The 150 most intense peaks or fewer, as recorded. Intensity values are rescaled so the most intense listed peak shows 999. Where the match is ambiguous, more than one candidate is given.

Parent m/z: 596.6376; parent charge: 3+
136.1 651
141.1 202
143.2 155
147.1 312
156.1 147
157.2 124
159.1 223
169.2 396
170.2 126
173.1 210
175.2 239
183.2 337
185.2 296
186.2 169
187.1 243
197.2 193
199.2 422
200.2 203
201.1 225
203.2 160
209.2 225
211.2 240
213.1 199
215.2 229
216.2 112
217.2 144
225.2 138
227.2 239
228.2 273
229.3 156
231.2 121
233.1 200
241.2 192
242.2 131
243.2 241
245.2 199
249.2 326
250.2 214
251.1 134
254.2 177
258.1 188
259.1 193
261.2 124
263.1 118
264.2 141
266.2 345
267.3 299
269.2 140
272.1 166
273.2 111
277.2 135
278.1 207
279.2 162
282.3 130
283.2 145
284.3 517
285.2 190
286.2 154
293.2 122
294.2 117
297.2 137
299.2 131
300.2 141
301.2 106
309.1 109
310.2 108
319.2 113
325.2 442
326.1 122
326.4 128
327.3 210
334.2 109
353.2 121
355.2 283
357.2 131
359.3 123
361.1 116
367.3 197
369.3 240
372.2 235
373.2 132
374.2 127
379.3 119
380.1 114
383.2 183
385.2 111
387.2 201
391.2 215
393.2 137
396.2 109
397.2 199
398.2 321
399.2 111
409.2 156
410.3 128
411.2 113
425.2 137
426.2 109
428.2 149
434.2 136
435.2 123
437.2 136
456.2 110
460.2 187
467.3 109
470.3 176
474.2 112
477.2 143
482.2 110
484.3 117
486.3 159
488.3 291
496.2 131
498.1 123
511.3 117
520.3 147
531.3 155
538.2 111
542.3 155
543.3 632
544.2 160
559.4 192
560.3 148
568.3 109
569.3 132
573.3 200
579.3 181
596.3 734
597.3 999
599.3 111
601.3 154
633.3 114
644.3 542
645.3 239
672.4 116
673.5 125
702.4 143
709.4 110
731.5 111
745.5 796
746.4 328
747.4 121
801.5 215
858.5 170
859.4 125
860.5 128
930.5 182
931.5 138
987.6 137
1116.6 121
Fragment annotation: 745.5 = y7; 136.1 = immonium Y; 543.3 = y5; 644.3 = y6; 284.3 = y2; 169.2 = b2; 266.2 = y2-H2O; 746.4 = y7+i; 147.1 = y1; 355.2 = y3; 645.3 = y6+i; 801.5 = b7; 141.1 = a2; 930.5 = b8; 254.2 = a3; 858.5 = y8; 544.2 = y5+i; 486.3 = y4; 542.3 = b5-NH3; 264.2 = b3-H2O; 931.5 = b8+i; 987.6 = y9; 282.3 = b3; 1116.6 = y10; 379.3 = b4-NH3; 672.4 = b6; 396.2 = b4
Proposed peptides:
- APLNYLEELTTGMAHK: 99%
Modified residues: none
Formula: C79H126N20O25S
Calculated monoisotopic mass: 1786.8924 Da
Share of listed intensity explained: 25%
Backbone bonds with an ion: 13 of 15
From protein: Alpha-1,3/1,6-mannosyltransferase ALG2 (551972, A0A7M7TFT2)
Location: 141-156
Taxon: Apis mellifera
Measured neutral mass: 1786.891 Da
Residues the ladder does not order: A1-P2, Y5-L6

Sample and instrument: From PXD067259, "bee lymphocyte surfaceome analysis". Species sampled: Apis mellifera. Conditions of this sample: material: hemocytes; extract: cell-surface tryptic shaving peptides. The protein sample was treated with trypsin for digestion. Note that the data were acquired on Orbitrap Exploris 240 with HCD fragmentation. Fragment m/z values are accurate only to about 0.5.